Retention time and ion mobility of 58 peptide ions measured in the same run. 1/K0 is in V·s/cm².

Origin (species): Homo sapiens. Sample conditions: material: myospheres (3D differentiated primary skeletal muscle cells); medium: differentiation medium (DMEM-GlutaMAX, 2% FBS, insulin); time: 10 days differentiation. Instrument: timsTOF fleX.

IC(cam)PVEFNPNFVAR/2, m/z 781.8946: 31.8 min, 1/K0 0.997
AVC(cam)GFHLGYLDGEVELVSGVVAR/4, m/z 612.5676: 39.0 min, 1/K0 0.877
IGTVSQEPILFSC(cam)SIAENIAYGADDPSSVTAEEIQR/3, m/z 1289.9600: 41.4 min, 1/K0 1.231
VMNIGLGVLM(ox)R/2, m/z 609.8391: 28.5 min, 1/K0 0.894
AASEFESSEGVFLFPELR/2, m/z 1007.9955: 40.2 min, 1/K0 1.145
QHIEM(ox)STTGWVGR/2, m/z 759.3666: 14.8 min, 1/K0 0.982
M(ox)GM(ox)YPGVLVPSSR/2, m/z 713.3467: 23.2 min, 1/K0 0.950
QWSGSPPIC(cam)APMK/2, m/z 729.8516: 24.3 min, 1/K0 0.950
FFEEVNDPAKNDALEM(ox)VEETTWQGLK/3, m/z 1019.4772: 36.0 min, 1/K0 1.036
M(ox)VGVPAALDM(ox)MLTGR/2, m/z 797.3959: 32.8 min, 1/K0 1.028
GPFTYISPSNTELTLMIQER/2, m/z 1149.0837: 39.0 min, 1/K0 1.232
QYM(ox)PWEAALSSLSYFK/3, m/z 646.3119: 42.0 min, 1/K0 0.911
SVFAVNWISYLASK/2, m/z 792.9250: 42.0 min, 1/K0 1.035
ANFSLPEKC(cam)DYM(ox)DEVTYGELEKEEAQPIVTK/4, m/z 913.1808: 29.9 min, 1/K0 0.998
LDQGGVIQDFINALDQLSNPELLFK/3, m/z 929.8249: 42.2 min, 1/K0 1.092
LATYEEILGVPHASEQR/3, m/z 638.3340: 28.2 min, 1/K0 0.912
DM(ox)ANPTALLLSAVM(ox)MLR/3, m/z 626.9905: 42.1 min, 1/K0 0.937
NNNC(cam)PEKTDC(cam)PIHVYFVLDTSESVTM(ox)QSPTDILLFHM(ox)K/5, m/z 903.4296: 36.3 min, 1/K0 1.041
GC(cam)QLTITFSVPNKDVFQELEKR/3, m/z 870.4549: 34.4 min, 1/K0 1.069
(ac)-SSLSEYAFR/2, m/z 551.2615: 32.0 min, 1/K0 0.880
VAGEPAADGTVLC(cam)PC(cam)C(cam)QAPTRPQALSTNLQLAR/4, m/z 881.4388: 29.1 min, 1/K0 1.036
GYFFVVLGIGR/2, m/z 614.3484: 41.3 min, 1/K0 0.912
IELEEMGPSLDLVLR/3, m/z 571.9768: 40.0 min, 1/K0 0.860
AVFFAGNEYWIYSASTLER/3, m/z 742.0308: 40.2 min, 1/K0 0.973
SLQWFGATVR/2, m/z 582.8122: 31.6 min, 1/K0 0.862
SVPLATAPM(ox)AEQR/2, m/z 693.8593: 16.3 min, 1/K0 0.936
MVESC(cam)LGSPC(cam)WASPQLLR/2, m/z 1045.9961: 34.0 min, 1/K0 1.150
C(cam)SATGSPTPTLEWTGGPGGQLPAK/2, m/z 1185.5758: 29.3 min, 1/K0 1.210
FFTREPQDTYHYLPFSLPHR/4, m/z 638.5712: 30.5 min, 1/K0 0.872
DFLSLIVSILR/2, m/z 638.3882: 42.2 min, 1/K0 0.967
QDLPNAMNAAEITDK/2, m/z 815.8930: 24.8 min, 1/K0 1.028
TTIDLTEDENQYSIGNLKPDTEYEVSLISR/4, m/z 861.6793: 35.2 min, 1/K0 1.031
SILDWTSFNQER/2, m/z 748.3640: 34.9 min, 1/K0 0.988
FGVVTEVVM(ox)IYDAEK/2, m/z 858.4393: 38.6 min, 1/K0 1.060
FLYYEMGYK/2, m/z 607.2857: 28.7 min, 1/K0 0.888
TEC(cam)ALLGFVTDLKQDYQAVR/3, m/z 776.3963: 40.0 min, 1/K0 0.941
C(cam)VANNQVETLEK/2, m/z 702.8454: 14.5 min, 1/K0 0.948
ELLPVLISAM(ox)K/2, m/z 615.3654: 34.3 min, 1/K0 0.912
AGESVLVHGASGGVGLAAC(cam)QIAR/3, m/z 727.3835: 25.7 min, 1/K0 1.023
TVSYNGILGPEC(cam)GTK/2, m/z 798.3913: 24.0 min, 1/K0 1.000
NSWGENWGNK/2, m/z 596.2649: 19.4 min, 1/K0 0.859
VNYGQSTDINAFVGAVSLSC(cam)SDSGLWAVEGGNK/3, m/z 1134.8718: 41.0 min, 1/K0 1.125
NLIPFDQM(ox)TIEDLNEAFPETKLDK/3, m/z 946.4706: 40.2 min, 1/K0 0.987
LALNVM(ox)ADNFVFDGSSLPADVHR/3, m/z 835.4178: 35.0 min, 1/K0 1.019
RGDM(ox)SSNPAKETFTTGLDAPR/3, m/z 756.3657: 17.6 min, 1/K0 0.915
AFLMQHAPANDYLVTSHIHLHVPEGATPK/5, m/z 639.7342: 28.7 min, 1/K0 0.923
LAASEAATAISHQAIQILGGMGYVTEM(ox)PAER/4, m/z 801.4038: 41.8 min, 1/K0 1.046
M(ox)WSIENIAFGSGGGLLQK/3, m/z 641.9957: 39.3 min, 1/K0 0.916
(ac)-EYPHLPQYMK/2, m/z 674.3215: 22.3 min, 1/K0 0.936
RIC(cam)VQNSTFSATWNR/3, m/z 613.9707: 22.8 min, 1/K0 0.858
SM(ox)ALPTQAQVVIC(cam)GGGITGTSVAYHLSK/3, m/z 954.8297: 32.1 min, 1/K0 1.180
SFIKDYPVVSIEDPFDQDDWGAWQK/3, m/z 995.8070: 39.7 min, 1/K0 1.000
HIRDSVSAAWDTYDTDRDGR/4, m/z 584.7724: 19.5 min, 1/K0 0.858
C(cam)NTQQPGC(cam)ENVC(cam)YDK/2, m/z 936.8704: 11.1 min, 1/K0 1.055
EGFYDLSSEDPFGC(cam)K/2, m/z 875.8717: 33.6 min, 1/K0 1.038
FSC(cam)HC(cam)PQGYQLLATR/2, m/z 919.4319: 22.2 min, 1/K0 1.085
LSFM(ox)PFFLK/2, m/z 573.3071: 38.6 min, 1/K0 0.857
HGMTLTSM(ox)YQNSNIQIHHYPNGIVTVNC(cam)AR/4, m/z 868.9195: 25.2 min, 1/K0 0.992